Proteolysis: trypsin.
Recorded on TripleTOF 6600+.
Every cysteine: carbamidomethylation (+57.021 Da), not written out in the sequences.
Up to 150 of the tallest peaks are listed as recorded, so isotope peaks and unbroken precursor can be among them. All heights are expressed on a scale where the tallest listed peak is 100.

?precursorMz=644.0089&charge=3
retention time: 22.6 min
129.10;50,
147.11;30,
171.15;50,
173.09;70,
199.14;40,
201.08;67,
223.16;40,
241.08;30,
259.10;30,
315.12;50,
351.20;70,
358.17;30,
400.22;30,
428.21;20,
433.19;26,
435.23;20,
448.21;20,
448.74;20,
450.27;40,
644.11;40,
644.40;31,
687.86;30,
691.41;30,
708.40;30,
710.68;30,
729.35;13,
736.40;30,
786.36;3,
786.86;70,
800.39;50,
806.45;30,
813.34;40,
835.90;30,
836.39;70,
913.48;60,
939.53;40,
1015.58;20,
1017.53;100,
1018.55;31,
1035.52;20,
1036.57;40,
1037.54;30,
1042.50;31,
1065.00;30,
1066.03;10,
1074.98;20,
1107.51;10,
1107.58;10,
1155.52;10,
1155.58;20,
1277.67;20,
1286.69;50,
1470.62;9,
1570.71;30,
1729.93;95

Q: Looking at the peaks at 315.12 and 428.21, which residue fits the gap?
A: Gap: 113.09 | Match: leucine or isoleucine (L/I) | Residue mass: 113.08

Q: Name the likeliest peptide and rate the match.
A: AENLKPM[Oxidation]LPNDQLVFGK
Estimated confidence: 99%
Competing matches: none in contention

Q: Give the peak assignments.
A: 351.20 [y3] | 450.27 [y4] | 691.41 [y6] | 806.45 [y7] | 1017.53 [y9] | 1277.67 [y11] | 687.86 [y12(2+)] | 1729.93 [y15] | 201.08 [b2] | 315.12 [b3] | 428.21 [b4] | 800.39 [b7] | 913.48 [b8] | 129.10 [y1-H2O] | 736.40 [b7-CH4SO] | 448.74 [b8-NH3(2+)] | 173.09 [a2] | 400.22 [a4]

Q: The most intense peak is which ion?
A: That's y9 at m/z 1017.53, in other words the last 9 residues (PNDQLVFGK), charge 1+.

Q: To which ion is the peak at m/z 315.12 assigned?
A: For m/z 315.12, the assignment is b3: the first 3 residues (AEN), charge 1+.

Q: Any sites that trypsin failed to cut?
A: Missed cleavages: none.